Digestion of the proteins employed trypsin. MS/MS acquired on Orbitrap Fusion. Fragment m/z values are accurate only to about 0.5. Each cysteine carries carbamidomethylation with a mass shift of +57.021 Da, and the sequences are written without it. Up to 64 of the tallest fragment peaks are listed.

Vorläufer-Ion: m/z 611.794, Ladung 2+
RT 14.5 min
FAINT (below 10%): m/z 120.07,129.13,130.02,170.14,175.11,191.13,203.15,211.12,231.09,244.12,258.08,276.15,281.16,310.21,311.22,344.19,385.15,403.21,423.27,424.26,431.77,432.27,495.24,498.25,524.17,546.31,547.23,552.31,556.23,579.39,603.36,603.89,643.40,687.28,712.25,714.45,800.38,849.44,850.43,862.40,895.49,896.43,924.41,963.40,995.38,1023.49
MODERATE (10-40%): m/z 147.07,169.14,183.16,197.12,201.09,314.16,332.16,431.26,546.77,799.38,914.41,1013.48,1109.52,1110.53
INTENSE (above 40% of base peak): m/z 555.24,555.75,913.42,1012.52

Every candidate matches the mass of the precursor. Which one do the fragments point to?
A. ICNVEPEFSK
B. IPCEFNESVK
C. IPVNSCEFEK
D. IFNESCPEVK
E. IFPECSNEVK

Candidate C. Matched b and y ions per candidate: 3 for A, 5 for B, 13 for C, 4 for D and 3 for E.

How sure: near certain
Ions assigned: 120.07 = immonium F, 129.13 = y1-H2O, 147.07 = y1, 183.16 = a2, 211.12 = b2, 258.08 = y2-H2O, 276.15 = y2, 310.21 = b3, 423.27 = y3, 424.26 = b4, 552.31 = y4, 555.24 = y9 2+, 712.25 = y5, 799.38 = y6, 800.38 = b7, 896.43 = y7-NH3, 913.42 = y7, 914.41 = y7 M+1, 995.38 = y8-NH3, 1012.52 = y8, 1013.48 = y8 M+1, 1109.52 = y9, 1110.53 = y9 M+1